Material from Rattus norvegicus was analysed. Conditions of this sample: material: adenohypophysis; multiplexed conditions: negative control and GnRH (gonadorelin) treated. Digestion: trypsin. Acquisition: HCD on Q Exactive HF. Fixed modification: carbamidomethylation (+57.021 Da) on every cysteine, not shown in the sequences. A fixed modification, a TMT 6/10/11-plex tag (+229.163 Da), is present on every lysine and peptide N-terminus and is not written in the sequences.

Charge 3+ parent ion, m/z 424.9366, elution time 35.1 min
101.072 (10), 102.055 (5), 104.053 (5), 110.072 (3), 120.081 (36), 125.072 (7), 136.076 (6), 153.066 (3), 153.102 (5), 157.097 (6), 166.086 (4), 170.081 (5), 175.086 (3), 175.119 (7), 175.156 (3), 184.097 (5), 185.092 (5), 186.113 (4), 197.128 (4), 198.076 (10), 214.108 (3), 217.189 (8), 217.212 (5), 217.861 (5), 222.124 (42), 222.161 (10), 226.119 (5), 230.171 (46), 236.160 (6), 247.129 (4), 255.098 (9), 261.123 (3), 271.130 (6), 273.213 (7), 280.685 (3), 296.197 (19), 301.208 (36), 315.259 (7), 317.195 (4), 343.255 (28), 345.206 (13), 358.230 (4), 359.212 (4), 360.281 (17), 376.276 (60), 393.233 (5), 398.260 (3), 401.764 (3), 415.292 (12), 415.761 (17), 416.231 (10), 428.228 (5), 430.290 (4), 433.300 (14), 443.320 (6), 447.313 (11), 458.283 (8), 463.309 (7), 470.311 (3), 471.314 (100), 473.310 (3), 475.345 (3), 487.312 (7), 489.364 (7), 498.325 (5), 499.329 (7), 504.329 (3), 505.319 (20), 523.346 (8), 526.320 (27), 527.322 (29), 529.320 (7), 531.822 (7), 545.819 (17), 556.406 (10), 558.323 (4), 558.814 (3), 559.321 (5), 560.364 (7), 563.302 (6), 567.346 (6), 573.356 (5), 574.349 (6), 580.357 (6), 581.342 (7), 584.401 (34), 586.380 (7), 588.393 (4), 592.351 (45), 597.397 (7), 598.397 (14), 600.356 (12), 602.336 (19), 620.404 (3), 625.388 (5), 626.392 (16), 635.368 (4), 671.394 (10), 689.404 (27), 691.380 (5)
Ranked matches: {"IQLPSEK": "90%"}
Molecular formula: C52[13C]8H103N11[15N]2O16
Theoretical neutral mass: 1271.7855 Da
Matched intensity: 38%
Measured neutral mass: 1271.788 Da
Stretches of unproven order: none
Marked peaks: 101.072: Q immonium; 102.055: E immonium; 230.171: whole tag; 315.259: a1; 343.255: b1; 345.206: y4++; 376.276: y1; 393.233: y5-NH3++; 443.320: a2; 471.314: b2; 487.312: y2-H2O; 505.319: y2; 556.406: a3; 584.401: b3; 592.351: y3; 671.394: y4-H2O; 689.404: y4